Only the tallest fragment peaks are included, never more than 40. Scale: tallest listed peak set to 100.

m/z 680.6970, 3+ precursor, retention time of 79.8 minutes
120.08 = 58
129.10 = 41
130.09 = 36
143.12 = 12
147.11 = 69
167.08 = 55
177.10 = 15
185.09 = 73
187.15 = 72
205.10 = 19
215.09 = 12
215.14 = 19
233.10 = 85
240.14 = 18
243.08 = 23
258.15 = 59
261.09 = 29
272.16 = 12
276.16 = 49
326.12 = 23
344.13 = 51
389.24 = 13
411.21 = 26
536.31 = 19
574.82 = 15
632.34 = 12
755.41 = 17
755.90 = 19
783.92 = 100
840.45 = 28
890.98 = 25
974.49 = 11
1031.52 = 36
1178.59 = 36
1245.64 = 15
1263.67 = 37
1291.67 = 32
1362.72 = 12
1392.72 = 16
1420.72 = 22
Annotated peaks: Imm-F at 120.08; y1-H2O at 129.10; y1-NH3 at 130.09; y1 at 147.11; internal-GF-CO at 177.10; internal-TL-CO at 187.15; internal-GF at 205.10; internal-MT-H2O at 215.09; internal-TL at 215.14; internal-MT at 233.10; y2-H2O at 258.15; internal-TLG at 272.16; y2 at 276.16; y3 at 389.24; y4 at 536.31; y9++ at 574.82; y10++ at 632.34; y12++ at 755.41; y12++ iso1 at 755.90; y13++ at 783.92; y14++ at 840.45; y15++ at 890.98; y10-H2O at 1245.64; y10 at 1263.67; y11 at 1362.72
Peptide call: KMTLGFVDLLRDDFIEK
Match confidence: confident, 99%
Precursor error: -3.4 ppm; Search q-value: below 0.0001; Source protein: Ribulose bisphosphate carboxylase large subunit C-terminal domain-containing protein (CFC21_035417, A0A9R1F736); Location: 129-145; Species: Triticum aestivum; Neutral mass: 2039.069 Da; Residues whose order the peaks leave open: K1-M2, L9-D13

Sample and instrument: The proteins had been digested by trypsin. Fragmented using HCD.